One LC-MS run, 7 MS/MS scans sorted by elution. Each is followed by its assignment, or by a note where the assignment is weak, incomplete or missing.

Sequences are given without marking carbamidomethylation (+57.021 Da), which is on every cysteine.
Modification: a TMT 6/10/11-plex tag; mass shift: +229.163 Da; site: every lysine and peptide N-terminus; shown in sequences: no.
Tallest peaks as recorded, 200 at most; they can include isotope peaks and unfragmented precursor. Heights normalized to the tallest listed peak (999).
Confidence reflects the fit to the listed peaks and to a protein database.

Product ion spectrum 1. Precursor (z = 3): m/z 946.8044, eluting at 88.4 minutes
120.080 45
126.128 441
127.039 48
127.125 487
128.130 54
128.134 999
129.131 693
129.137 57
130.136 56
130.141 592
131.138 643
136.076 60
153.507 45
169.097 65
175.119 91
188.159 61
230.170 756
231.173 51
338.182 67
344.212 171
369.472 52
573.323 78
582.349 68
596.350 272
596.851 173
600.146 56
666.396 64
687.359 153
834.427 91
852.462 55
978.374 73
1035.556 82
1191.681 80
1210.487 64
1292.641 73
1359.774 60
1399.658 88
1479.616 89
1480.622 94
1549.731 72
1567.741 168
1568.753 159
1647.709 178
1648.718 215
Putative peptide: NTQNFKPAPATNTQNY(+79.97)ATYR
Est. probability: 75%
Not ruled out: NTQNFKPAPATNTQNYATY(+79.97)R (10%)
The fragments leave the site open.
Measured neutral mass: 2837.391 Da
What each peak is, assuming the first: reporter ion 128.134, intact tag 230.170, reporter ion 129.131, reporter ion 131.138, reporter ion 130.141, reporter ion 127.125, reporter ion 126.128, b6++ 596.350, y14+ isotope 1648.718, y14+ 1647.709, b6++ isotope 596.851, b1+ 344.212, b4+ 687.359, y12+ isotope 1480.622, y1+ 175.119, b5+ 834.427, y12+ 1479.616, b6+ 1191.681, b3+ 573.323, y7-NH3+ 978.374, y2+ 338.182, int(PA) 169.097, y9+ 1210.487, b8+ 1359.774, immonium Y 136.076, reporter ion 129.137, reporter ion 130.136, reporter ion 128.130, intact tag isotope 231.173, immonium F 120.080

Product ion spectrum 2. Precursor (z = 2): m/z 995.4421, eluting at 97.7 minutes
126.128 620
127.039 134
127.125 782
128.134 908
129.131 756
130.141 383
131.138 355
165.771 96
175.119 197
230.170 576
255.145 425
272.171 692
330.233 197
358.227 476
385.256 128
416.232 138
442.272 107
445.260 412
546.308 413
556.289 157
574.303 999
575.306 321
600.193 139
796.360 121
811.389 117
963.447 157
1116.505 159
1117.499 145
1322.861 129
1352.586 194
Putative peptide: QSEPGSEGDY(+79.97)M(+15.99)VLPR
Est. probability: 95%
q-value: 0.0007; Measured neutral mass: 1988.870 Da
What each peak is: b3+ 574.303, reporter ion 128.134, reporter ion 127.125, reporter ion 129.131, y2+ 272.171, reporter ion 126.128, intact tag 230.170, b1+ 358.227, y2-NH3+ 255.145, a3+ 546.308, b2+ 445.260, reporter ion 130.141, reporter ion 131.138, b3+ isotope 575.306, y1+ 175.119, a1+ 330.233, y12-CH4SO+ 1352.586, b9+ 1116.505, prec-CH4SO++ 963.447, b3-H2O+ 556.289, b9+ isotope 1117.499, y3+ 385.256

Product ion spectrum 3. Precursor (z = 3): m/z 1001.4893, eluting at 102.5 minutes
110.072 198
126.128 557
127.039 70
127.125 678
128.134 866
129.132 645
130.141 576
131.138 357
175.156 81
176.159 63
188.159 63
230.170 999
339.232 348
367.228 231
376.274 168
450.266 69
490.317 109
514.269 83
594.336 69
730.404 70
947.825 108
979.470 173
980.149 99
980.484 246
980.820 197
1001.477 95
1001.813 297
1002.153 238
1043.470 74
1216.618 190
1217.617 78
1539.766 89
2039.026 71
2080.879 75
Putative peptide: HM(+15.99)LGEDDYTRPPEPVY(+79.97)STVNK
Est. probability: 85%
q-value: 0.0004; Measured neutral mass: 3001.446 Da
What each peak is: intact tag 230.170, reporter ion 128.134, reporter ion 127.125, reporter ion 129.132, reporter ion 130.141, reporter ion 126.128, reporter ion 131.138, a1+ 339.232, prec+++ isotope 1001.813, y14++ 980.484, prec+++ 2nd isotope 1002.153, b1+ 367.228, immonium H 110.072, y8+ 1216.618, b7-CH4SO+ 979.470, y1+ 376.274, y2+ 490.317, prec-CH4SO+++ 980.149, prec+++ 1001.477, y11+ 1539.766, b2+ 514.269, y8+ isotope 1217.617, b7+ 1043.470, b2-CH4SO+ 450.266

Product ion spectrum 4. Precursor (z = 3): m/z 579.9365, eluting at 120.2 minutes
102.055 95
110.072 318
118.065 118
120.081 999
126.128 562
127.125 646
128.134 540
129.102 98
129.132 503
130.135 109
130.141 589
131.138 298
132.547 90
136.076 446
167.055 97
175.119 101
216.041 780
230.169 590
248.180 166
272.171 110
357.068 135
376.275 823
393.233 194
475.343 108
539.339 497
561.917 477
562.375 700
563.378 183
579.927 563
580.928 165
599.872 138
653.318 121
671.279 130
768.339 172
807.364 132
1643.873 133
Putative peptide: YMEDSTY(+79.97)YK
Est. probability: 70%
Not ruled out: YMEDS(+79.97)TYYK (15%); YMEDST(+79.97)YYK (10%)
The fragments leave the site open.
Measured neutral mass: 1736.788 Da
What each peak is, assuming the first: y1+ 376.275, immonium Y(ph) 216.041, reporter ion 127.125, intact tag 230.169, reporter ion 130.141, reporter ion 126.128, reporter ion 128.134, reporter ion 129.132, y2+ 539.339, immonium Y 136.076, reporter ion 131.138, b1+ 393.233, b4+ 768.339, b3+ 653.318, reporter ion 130.135, immonium E 102.055

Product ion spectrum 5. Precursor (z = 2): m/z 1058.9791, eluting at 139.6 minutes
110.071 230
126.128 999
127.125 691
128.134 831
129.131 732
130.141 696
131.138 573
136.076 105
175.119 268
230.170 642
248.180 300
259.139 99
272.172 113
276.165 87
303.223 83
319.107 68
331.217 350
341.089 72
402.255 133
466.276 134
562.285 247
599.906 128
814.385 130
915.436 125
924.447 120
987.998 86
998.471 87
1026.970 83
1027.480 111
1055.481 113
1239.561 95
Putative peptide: TACTNFMM(+15.99)TPY(+79.97)VVTR
Est. probability: 90%
Not ruled out: TACTNFM(+15.99)MTPY(+79.97)VVTR (10%)
The fragments leave the site open.
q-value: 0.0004; Measured neutral mass: 2115.944 Da
What each peak is, assuming the first: reporter ion 126.128, reporter ion 128.134, reporter ion 129.131, reporter ion 130.141, reporter ion 127.125, intact tag 230.170, reporter ion 131.138, b1+ 331.217, y1+ 175.119, b3+ 562.285, b2+ 402.255, y6+ 814.385, y7+ 915.436, b6+ 924.447, b7+ 1055.481, prec-CH4SO++ isotope 1027.480, immonium Y 136.076, y2-NH3+ 259.139, b9-CH4SO+ 1239.561, y8-CH4SO+ 998.471, y2+ 276.165, prec-CH4SO++ 1026.970, a1+ 303.223, int(PY(+79.97)) 341.089

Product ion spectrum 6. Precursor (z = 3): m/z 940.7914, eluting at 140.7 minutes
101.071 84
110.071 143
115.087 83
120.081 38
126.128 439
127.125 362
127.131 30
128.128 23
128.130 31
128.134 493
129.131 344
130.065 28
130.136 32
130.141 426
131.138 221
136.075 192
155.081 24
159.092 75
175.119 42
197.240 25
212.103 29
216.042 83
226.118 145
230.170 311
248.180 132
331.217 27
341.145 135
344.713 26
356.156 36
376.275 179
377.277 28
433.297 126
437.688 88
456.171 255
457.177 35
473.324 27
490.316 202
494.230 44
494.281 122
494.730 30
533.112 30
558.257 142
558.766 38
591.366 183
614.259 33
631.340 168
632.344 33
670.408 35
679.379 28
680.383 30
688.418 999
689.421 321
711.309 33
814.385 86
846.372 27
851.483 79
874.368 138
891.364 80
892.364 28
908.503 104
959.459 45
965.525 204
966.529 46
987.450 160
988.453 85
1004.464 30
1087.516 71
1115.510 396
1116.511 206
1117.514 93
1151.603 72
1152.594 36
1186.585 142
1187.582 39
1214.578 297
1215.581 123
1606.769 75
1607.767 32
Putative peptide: TY(+79.97)HYLQVPQDDWGGYPTGGK
Est. probability: 55%
Not ruled out: TYHY(+79.97)LQVPQDDWGGYPTGGK (45%)
The fragments leave the site open.
Measured neutral mass: 2819.352 Da
What each peak is, assuming the first: y5+ 688.418, reporter ion 128.134, reporter ion 126.128, reporter ion 130.141, b6+ 1115.510, reporter ion 127.125, reporter ion 129.131, y5+ isotope 689.421, intact tag 230.170, b7+ 1214.578, int(PQDD) 456.171, reporter ion 131.138, b6+ isotope 1116.511, y8+ 965.525, y3+ 490.316, immonium Y 136.075, y4+ 591.366, y1+ 376.275, b5+ 987.450, int(PQ) 226.118, immonium H 110.071, b6++ 558.257, a7+ 1186.585, b4+ 874.368, int(PQD) 341.145, y2+ 433.297, b7+ isotope 1215.581, y7+ 908.503, b6+ 2nd isotope 1117.514, b4++ 437.688, b5+ isotope 988.453, immonium Q 101.071, immonium Y(ph) 216.042, y6+ 851.483, immonium W 159.092, y13+ 1606.769, y9+ 1151.603, a6+ 1087.516, y8+ isotope 966.529, a5+ 959.459, b5++ 494.230, a7+ isotope 1187.582, b3++ 356.156, y5-H2O+ 670.408, int(PQDD) isotope 457.177, b3+ 711.309, reporter ion 130.136, y13+ isotope 1607.767, reporter ion 128.130, reporter ion 127.131, b5++ isotope 494.730, y1+ isotope 377.277, b1+ 331.217, a4+ 846.372, y5++ 344.713, reporter ion 128.128

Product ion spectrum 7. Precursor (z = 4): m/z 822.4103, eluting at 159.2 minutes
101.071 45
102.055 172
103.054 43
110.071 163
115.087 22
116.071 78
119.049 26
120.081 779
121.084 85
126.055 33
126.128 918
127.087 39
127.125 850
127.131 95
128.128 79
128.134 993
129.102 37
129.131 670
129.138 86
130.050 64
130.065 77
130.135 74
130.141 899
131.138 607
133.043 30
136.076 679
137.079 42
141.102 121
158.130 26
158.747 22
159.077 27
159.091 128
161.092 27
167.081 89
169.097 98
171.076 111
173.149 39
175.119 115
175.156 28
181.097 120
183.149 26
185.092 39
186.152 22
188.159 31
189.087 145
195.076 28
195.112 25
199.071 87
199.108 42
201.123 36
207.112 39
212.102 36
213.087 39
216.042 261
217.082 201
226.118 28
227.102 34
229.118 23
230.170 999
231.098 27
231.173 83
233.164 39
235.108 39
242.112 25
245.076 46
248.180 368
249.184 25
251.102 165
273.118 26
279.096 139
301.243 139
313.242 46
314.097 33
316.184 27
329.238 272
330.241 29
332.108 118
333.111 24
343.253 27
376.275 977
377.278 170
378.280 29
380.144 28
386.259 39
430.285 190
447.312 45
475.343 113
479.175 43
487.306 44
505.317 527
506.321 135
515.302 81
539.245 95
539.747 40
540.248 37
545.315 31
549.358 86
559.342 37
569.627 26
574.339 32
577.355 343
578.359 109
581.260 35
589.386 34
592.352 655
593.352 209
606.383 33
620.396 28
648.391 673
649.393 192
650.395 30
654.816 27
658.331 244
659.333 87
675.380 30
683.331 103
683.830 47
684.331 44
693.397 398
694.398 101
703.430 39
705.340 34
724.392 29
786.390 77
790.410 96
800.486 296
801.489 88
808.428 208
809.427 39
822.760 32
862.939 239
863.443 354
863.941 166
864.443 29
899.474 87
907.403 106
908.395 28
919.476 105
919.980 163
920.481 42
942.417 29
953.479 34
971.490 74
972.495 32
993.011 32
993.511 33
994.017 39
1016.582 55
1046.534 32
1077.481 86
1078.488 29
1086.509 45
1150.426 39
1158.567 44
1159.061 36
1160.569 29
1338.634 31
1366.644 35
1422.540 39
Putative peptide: VTFAPTY(+79.97)KYDLFSEDYDTSEK
Est. probability: 60%
Not ruled out: VTFAPTYKY(+79.97)DLFSEDYDTSEK (35%)
The fragments leave the site open.
Measured neutral mass: 3285.612 Da
What each peak is, assuming the first: intact tag 230.170, reporter ion 128.134, y1+ 376.275, reporter ion 126.128, reporter ion 130.141, reporter ion 127.125, immonium F 120.081, immonium Y 136.076, b4+ 648.391, reporter ion 129.131, y3+ 592.352, reporter ion 131.138, y2+ 505.317, y4+ 693.397, b10++ isotope 863.443, b3+ 577.355, b1+ 329.238, immonium Y(ph) 216.042, b10++ 862.939, y3+ isotope 593.352, y5+ 808.428, int(SE) 217.082, b4+ isotope 649.393, b2+ 430.285, immonium E 102.055, y1+ isotope 377.278, b10++ 2nd isotope 863.941, int(YD-CO) 251.102, b11++ isotope 919.980, int(TS) 189.087, int(YD) 279.096, a1+ 301.243, y2+ isotope 506.321, int(AP-CO) 141.102, int(PT-H2O) 181.097, int(SED) 332.108, int(TS-H2O) 171.076, b3+ isotope 578.359, b11++ 919.476, y4+ isotope 694.398, int(AP) 169.097, y5-H2O+ 790.410, reporter ion 127.131, int(SE-H2O) 199.071, a3+ 549.358, int(PTY(+79.97)KYD) 1077.481, reporter ion 129.138, immonium F isotope 121.084, intact tag isotope 231.173, reporter ion 128.128, y6+ 971.490, reporter ion 130.135, int(ED) 245.076, y7+ 1086.509, b15++ 1158.567, y2-H2O+ 487.306, int(FSED) 479.175, b11++ 2nd isotope 920.481, immonium Y isotope 137.079, int(PT) 199.108, int(FS) 235.108, b12++ 2nd isotope 994.017, y5+ isotope 809.427, int(FS-CO) 207.112, b3-H2O+ 559.342, b15++ isotope 1159.061, int(DL-CO) 201.123, y6-H2O+ 953.479, b12++ isotope 993.511, int(SED-H2O) 314.097, y3-H2O+ 574.339, y6+ isotope 972.495, b12++ 993.011, b4+ 2nd isotope 650.395, y4-H2O+ 675.380, y1+ 2nd isotope 378.280, b10++ 3rd isotope 864.443, int(PTY(+79.97)KYD) isotope 1078.488, b1+ isotope 330.241, int(YDT) 380.144, a4+ 620.396, int(TS-CO) 161.092, int(SED) isotope 333.111, int(DL) 229.118

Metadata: Source organism: Mus musculus. Sample details: method: TMT labelled, phosphopeptide enrichment, LC-MS/MS; extract: phosphotyrosine enrichment. The proteins had been digested by trypsin. The technique used to fragment the peptides was HCD.